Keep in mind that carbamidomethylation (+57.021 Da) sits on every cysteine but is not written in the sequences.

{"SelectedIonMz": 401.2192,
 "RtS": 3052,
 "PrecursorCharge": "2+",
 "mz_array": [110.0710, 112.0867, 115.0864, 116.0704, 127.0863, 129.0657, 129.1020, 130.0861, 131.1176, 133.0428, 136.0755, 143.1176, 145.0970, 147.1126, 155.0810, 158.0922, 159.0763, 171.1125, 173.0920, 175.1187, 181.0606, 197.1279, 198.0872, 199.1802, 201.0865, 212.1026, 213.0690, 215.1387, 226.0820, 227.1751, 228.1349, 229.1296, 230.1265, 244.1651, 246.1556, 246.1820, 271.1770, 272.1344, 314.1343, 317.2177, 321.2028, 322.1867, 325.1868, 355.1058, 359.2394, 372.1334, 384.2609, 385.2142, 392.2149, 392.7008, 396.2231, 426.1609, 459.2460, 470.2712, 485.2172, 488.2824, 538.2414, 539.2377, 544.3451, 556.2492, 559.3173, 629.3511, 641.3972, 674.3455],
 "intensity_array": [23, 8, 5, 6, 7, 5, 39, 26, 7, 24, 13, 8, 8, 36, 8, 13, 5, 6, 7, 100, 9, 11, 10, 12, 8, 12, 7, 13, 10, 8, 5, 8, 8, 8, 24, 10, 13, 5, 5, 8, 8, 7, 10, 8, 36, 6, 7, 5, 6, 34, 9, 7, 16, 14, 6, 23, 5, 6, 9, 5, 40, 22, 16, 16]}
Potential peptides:
- CPNLAVK, probability 0.99
Mods: only the fixed ones | Formula: C34H60N10O10S | Precursor error: +3.0 ppm | Intensity explained: 30% | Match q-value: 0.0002 | Order not fixed by the main ion series: none
Peak labels:
m/z 147.1126: y1
m/z 246.1820: y2
m/z 317.2177: y3
m/z 544.3451: y5
m/z 641.3972: y6
m/z 321.2028: y6 2+
m/z 372.1334: b3
m/z 485.2172: b4
m/z 556.2492: b5
m/z 129.1020: y1-H2O
m/z 130.0861: y1-NH3
m/z 355.1058: b3-NH3
m/z 538.2414: b5-H2O
m/z 133.0428: a1
m/z 392.2149: prec-H2O 2+
m/z 392.7008: prec-NH3 2+
m/z 325.1868: int. PNL
m/z 396.2231: int. PNLA

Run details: Sample organism: Mus musculus. Peptides were generated by digestion with trypsin. Data were collected with HCD fragmentation on Orbitrap Exploris 480.